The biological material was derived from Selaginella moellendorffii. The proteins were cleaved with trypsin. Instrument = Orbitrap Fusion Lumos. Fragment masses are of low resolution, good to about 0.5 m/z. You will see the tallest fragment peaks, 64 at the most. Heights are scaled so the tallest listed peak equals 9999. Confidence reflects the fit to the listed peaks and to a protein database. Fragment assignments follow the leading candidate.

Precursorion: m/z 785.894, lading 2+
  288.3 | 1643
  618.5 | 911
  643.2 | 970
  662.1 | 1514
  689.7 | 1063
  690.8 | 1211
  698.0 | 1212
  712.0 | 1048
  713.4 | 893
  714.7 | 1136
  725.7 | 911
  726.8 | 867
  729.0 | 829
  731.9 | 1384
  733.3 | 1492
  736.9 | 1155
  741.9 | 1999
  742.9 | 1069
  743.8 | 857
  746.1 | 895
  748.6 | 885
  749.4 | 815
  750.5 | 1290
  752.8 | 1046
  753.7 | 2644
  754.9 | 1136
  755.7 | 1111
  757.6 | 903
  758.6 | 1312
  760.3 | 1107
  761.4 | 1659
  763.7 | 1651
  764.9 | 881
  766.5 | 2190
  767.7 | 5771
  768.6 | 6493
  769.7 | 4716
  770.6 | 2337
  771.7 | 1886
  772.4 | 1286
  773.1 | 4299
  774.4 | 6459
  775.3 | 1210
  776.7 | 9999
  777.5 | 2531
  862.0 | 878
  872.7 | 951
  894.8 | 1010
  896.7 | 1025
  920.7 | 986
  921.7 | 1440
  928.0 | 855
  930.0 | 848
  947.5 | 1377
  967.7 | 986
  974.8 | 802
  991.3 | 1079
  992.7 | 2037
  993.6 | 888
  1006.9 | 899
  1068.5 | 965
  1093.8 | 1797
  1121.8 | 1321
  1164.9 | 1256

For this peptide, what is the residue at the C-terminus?
K (lysine).

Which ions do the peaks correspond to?
618.5 -> y5, 689.7 -> y6, 921.7 -> y8, 992.7 -> y9, 1093.8 -> y10, 1164.9 -> y11, 662.1 -> y13++, 1068.5 -> b11, 776.7 -> p-H2O++, 993.6 -> y9 iso1

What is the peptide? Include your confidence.
FTASATATMADIDKK
Match probability: 99%
Alternatives: none

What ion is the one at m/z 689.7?
The signal at m/z 689.7 corresponds to y6, namely the last 6 residues (ADIDKK), charge 1+.

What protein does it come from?
RRM domain-containing protein (SELMODRAFT_47823, D8SY39), residues 134 to 148; number of other genes with the same peptide: 1.

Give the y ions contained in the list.
y5, y6, y8, y9, y10, y11 and y13.

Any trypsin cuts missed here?
1, located after K14.